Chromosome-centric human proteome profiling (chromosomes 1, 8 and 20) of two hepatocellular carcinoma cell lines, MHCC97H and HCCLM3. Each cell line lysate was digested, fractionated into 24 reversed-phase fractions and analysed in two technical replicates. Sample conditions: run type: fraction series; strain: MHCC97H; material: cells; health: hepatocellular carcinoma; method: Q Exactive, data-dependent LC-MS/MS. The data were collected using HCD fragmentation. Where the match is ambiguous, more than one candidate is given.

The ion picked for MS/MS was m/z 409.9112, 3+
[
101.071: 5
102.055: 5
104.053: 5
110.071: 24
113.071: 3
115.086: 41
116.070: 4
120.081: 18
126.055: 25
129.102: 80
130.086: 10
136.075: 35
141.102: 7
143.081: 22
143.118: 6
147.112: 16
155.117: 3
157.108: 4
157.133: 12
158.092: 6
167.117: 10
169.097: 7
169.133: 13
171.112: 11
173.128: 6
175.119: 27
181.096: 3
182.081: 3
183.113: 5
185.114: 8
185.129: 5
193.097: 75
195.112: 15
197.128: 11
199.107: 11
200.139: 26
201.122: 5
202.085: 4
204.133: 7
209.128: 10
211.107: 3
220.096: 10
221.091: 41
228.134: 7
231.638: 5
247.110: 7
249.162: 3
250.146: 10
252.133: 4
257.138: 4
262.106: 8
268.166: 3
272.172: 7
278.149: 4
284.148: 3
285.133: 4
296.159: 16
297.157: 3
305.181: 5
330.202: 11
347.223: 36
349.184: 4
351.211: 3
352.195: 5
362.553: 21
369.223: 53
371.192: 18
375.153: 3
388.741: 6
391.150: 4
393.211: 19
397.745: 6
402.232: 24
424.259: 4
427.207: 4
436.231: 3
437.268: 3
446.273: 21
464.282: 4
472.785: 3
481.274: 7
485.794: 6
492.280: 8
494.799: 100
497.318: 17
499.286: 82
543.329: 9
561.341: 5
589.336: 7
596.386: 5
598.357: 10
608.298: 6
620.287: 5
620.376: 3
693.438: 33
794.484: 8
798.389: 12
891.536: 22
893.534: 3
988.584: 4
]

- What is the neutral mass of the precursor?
  1226.712 Da, obtained as 3 × (m/z − 1.00728).

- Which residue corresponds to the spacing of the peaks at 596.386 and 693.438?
  Gap: 97.052 | Match: proline (P) | Residue mass: 97.053

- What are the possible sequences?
  AAPPPTPVKPPR
Confidence: almost certain, 99%

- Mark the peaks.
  [(115.086, "a2"), (143.081, "b2"), (157.108, "y1-H2O"), (158.092, "y1-NH3"), (175.119, "y1"), (185.114, "y3²⁺"), (249.162, "y4²⁺"), (272.172, "y2"), (278.149, "int PPT-H2O"), (296.159, "int PPT"), (330.202, "y9³⁺"), (347.223, "y6²⁺"), (351.211, "y3-H2O"), (352.195, "y3-NH3"), (362.553, "y10³⁺"), (369.223, "y3"), (388.741, "y7-H2O²⁺"), (393.211, "int PPPT"), (397.745, "y7²⁺"), (437.268, "y8-H2O²⁺"), (446.273, "y8²⁺"), (485.794, "y9-H2O²⁺"), (492.280, "int PPTPV"), (494.799, "y9²⁺"), (497.318, "y4"), (543.329, "y10²⁺"), (589.336, "int PPPTPV"), (596.386, "y5"), (620.376, "int PPTPVK"), (693.438, "y6"), (794.484, "y7"), (891.536, "y8"), (988.584, "y9")]